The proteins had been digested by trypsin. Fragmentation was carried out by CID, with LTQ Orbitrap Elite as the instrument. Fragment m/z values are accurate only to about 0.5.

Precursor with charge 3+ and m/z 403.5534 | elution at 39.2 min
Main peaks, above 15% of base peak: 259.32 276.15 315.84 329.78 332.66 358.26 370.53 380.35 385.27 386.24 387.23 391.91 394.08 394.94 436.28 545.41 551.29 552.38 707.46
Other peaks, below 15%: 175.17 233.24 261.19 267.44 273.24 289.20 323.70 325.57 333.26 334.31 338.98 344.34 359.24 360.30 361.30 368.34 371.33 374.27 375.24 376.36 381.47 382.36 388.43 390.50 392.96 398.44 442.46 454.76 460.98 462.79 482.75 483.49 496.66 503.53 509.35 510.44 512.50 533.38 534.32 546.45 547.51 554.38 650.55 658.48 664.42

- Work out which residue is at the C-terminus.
  R, arginine.

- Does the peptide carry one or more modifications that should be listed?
  Yes, list oxidation on M8.

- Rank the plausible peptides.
  GKVIFIDM[Oxidation]NR
Chance of being right: 0.99

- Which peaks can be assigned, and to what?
  175.17: y1, 289.20: y2, 436.28: y3, 551.29: y4, 664.42: y5, 332.66: y5^2, 462.79: y7^2, 512.50: y8^2, 398.44: b4, 545.41: b5, 273.24: b5^2, 658.48: b6, 329.78: b6^2, 460.98: b8^2, 380.35: b4-H2O, 546.45: b5 iso1, 552.38: y4 iso1

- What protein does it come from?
  Membrane protein (SAMEA1402366_03447, A0AB74R7V6), residues 32 to 41 (shared; other genes: 13).

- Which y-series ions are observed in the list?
  y1, y2, y3, y4, y5, y7 and y8.

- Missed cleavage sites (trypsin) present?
  Yes: after K2 (1 in all).